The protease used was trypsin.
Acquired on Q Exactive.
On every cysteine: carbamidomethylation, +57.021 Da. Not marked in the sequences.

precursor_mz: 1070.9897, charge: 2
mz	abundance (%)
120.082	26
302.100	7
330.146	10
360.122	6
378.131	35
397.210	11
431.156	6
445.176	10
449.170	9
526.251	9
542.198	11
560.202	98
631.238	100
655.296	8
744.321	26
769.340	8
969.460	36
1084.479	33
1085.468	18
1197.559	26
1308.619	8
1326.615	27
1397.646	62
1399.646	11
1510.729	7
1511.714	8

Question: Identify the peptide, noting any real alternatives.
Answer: {"[-17.0265]-QAFDDAIAELDSLNEESYK": "high, 99%"}

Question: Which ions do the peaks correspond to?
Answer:
120.082: imm(F)
302.100: internal-DDA
330.146: b3
378.131: internal-FDD
397.210: y3
445.176: b4
449.170: internal-AFDD
526.251: y4
542.198: b5-H2O
560.202: b5
631.238: b6
655.296: y5
744.321: b7
769.340: y6
969.460: y8
1084.479: y9
1197.559: y10
1308.619: y11-H2O
1326.615: y11
1397.646: y12
1510.729: y13

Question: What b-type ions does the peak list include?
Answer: b3, b4, b5, b6 and b7.